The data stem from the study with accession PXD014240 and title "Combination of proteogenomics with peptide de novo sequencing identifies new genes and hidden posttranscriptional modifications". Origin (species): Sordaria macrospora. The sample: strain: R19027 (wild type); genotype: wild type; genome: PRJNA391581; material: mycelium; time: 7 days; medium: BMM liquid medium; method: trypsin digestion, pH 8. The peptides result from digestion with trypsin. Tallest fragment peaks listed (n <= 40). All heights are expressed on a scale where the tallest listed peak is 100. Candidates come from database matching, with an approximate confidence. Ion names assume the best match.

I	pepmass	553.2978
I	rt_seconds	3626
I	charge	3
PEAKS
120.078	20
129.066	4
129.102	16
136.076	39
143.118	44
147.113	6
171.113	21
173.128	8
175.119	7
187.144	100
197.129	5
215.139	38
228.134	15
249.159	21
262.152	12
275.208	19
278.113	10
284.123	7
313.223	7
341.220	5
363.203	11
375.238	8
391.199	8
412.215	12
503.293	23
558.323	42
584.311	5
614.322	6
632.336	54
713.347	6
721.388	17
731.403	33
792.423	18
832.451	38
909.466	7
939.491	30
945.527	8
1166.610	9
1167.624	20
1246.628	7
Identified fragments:
y1+ +R: 175.119
y2+ +S: 262.152
y3+ +L: 375.238
y4+ +Q: 503.293
y5+ +E: 632.336
y6+ +V: 731.403
y7+ +T: 832.451
y8+ +L: 945.527
y11+ +GDE: 1246.628
b2+ +AV: 171.113
b3+ +G: 228.134
b4+ +L: 341.220
b7+ +AGD: 584.311
b8+ +E: 713.347
y5-H2O+: 614.322
b10-H2O+: 909.466
a2+: 143.118
a4+: 313.223
Likeliest peptide: AVGLAGDELTVEQLSR
Conf.: very strong, 99%
Not ruled out: none in contention
Monoisotopic mass: 1656.8683 Da | Precursor mass error: +2.0 ppm | Matched intensity: 40% | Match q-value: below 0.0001 | Protein: NmrA-like domain-containing protein (SMACR_07756, A0A8S8ZQV8) | Residues: 241-256 | Species: Sordaria macrospora | Residues whose order the peaks leave open: A1-V2, G6-D7
Likely co-fragmented peptide: TLLYGGIFAYPADKK (3+, m/z 552.97): y1+ 147.113, b2+ 215.139, y2+ 275.208, y5+ 558.323, y6+ 721.388, y7+ 792.423, y8+ 939.491